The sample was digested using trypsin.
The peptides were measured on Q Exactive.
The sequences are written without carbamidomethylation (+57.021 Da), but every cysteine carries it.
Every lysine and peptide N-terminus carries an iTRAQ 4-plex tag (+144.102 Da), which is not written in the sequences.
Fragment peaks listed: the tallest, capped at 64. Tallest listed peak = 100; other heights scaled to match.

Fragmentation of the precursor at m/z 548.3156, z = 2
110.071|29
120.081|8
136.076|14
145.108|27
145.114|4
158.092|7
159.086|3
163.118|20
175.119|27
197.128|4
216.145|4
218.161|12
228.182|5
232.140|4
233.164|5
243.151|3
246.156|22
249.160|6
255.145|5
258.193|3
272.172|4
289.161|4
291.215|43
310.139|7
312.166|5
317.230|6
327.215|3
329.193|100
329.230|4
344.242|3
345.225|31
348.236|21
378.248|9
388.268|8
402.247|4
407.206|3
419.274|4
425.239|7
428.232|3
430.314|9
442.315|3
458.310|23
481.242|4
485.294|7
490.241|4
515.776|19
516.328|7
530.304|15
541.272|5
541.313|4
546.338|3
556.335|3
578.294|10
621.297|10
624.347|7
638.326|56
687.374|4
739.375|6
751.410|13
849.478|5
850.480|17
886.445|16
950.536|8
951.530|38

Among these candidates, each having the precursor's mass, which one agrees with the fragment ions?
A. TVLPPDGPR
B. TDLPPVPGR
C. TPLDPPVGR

A, that is, TVLPPDGPR. Ion types: b and y; matched: 10 for A, 5 for B and 4 for C.

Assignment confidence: 0.99
Labelled peaks:
145.108: tag ion
158.092: y1-17
175.119: y1
218.161: a1
246.156: b1
255.145: y2-17
272.172: y2
310.139: int(PPD)
312.166: y3-17
317.230: a2
327.215: b2-18
329.193: y3
345.225: b2
430.314: a3
458.310: b3
541.272: y5
621.297: y6-17
638.326: y6
751.410: y7
850.480: y8